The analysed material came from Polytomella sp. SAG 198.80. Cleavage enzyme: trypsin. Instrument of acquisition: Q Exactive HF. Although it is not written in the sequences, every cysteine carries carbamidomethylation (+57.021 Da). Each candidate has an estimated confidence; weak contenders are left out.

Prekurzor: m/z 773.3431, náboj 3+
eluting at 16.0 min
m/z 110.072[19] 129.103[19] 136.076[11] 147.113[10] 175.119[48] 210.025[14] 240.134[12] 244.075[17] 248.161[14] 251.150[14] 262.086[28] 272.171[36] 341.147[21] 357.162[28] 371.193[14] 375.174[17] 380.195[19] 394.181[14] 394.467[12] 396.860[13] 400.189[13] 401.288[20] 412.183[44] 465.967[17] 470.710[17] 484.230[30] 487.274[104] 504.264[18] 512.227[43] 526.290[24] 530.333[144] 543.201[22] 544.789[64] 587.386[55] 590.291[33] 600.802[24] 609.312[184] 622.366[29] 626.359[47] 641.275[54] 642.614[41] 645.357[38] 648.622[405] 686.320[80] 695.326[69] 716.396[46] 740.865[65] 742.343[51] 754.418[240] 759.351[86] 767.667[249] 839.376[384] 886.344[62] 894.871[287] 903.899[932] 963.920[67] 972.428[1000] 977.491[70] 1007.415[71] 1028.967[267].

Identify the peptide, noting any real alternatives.
CTLHECQGDEDRTADELLR (very strong, 99%)

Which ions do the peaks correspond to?
175.119 -> y1, 401.288 -> y3, 530.333 -> y4, 645.357 -> y5, 716.396 -> y6, 487.274 -> y8^2, 544.789 -> y9^2, 609.312 -> y10^2, 695.326 -> y12^2, 759.351 -> y13^2, 839.376 -> y14^2, 903.899 -> y15^2, 972.428 -> y16^2, 648.622 -> y16^3, 1028.967 -> y17^2, 262.086 -> b2, 375.174 -> b3, 512.227 -> b4, 641.275 -> b5, 600.802 -> y10-17^2, 686.320 -> y12-18^2, 963.920 -> y16-17^2, 244.075 -> b2-18, 357.162 -> b3-18, 886.344 -> b15-17^2, 1007.415 -> b17-17^2, 767.667 -> p-17^3, 251.150 -> int LH, 380.195 -> int LHE, 110.072 -> imm(H)